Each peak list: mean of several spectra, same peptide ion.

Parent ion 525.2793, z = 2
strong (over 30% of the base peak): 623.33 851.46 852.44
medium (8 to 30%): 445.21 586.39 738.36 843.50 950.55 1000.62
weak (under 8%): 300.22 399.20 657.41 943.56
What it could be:
  VVLDDDVFK: almost certain
Mods: none | Formula: C48H76N10O16 | Theoretical neutral mass: 1048.5441 Da | Explained intensity: 82% | Bonds covered: 5 of 8 | From protein: Type I restriction enzyme EcoKI endonuclease subunit (hsdR, P08956) | Protein positions: 1125-1133 | Species: Escherichia coli | Residues the ladder does not order: V7-K9
Fragment annotation: [(399.20, "a4"), (623.33, "y5"), (657.41, "b6"), (738.36, "y6"), (851.46, "y7"), (852.44, "y7 13C"), (950.55, "y8")]

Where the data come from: The analysed material came from Escherichia coli. Dissociation method: HCD. Fragment tolerance: 0.5 m/z.